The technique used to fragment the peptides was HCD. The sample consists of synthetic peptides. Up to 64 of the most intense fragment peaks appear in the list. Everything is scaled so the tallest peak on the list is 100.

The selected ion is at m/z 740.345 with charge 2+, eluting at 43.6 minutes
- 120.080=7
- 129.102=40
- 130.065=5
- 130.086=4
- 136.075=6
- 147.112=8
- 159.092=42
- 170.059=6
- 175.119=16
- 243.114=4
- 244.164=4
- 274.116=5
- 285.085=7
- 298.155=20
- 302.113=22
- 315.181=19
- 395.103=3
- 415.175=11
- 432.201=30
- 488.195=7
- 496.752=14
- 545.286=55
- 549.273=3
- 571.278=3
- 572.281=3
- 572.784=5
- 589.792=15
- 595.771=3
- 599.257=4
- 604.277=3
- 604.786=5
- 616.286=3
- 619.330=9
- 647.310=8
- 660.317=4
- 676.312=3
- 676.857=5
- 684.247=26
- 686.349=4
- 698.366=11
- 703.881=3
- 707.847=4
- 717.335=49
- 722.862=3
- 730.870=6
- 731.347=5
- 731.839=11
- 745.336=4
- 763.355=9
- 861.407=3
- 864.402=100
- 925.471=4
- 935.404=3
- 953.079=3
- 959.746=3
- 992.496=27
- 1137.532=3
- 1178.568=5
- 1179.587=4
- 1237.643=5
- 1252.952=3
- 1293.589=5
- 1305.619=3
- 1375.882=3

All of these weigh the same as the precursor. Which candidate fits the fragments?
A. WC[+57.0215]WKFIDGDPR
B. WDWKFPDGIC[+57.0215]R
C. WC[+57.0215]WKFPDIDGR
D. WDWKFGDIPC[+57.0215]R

Answer: D

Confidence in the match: almost certain, 99%
Labelled peaks: F immonium 120.080 | W immonium 159.092 | y1 175.119 | a2 274.116 | b2 302.113 | internal WK 315.181 | y3-NH3 415.175 | y3 432.201 | b3 488.195 | y8²⁺ 496.752 | y4 545.286 | y9²⁺ 589.792 | b4-NH3 599.257 | b4 616.286 | y10²⁺ 647.310 | y5 660.317 | y6 717.335 | b5 763.355 | y7 864.402 | b7 935.404 | y8 992.496 | y9 1178.568